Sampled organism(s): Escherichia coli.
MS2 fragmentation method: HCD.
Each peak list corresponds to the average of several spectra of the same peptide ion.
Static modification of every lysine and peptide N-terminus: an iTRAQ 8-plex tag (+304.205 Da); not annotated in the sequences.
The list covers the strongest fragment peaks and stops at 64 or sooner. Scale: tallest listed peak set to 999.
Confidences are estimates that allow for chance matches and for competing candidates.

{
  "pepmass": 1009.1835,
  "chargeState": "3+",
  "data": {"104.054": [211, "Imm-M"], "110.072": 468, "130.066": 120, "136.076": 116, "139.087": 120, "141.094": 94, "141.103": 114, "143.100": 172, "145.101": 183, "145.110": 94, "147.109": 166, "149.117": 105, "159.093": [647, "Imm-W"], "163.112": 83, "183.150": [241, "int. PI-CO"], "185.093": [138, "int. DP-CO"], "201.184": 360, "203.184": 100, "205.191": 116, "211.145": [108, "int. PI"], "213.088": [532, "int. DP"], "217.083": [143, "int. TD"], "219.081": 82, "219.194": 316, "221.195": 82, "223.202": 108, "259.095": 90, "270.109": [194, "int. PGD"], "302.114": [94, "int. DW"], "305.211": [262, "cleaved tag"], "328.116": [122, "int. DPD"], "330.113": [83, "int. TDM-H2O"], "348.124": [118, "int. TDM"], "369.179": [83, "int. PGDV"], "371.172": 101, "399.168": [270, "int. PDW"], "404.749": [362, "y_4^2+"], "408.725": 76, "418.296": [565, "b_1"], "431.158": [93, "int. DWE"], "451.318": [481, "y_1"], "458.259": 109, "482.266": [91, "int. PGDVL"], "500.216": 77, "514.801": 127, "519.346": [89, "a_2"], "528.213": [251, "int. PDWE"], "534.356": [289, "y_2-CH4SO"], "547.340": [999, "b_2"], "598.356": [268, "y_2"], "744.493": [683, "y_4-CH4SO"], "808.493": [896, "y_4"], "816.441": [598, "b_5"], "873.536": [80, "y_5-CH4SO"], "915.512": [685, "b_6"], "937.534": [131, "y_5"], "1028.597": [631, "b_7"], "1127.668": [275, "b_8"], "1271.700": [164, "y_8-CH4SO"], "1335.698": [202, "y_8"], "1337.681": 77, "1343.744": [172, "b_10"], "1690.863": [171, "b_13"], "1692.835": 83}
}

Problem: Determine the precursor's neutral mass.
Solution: 3024.529 Da, the result of (m/z minus 1.00728) times 3.

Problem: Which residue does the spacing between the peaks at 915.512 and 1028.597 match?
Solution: Observed difference: 113.085. Matching residue: leucine or isoleucine (L/I). Residue mass: 113.084.

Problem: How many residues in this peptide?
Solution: 21 residues long.

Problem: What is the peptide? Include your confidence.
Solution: IEPGDVLVTDMTDPDWEPIM[+15.9949]K (99%)

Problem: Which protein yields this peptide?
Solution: Phosphoenolpyruvate synthase (ppsA, P23538), residues 386 to 406.

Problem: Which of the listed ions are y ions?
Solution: y1, y2, y4, y5 and y8.